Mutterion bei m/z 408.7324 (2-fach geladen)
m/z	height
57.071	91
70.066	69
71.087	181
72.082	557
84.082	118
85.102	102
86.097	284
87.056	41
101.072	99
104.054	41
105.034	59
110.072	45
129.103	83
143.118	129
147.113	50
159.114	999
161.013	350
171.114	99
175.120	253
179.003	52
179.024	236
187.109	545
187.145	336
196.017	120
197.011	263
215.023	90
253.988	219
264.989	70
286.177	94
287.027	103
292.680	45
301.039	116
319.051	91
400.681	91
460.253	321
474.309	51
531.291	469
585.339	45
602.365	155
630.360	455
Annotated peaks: y1 +R at 175.120; y4 +GLD at 460.253; y5 +A at 531.291; y6 +V at 630.360; b2 +SV at 187.109; b3 +V at 286.177; a2 at 159.114; internal VA-CO at 143.118; internal VA at 171.114; Imm-V at 72.082; Imm-L/I at 86.097
Proposed sequence: SVVAGLDR
Probability correct: 0.99
Elemental formula: C34H61N11O12
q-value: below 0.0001
Observed mass: 815.450 Da
Order not fixed by the main ion series: S1-V2, G5-D7

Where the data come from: Proteins were cut into peptides with trypsin. MS/MS acquired on Q Exactive.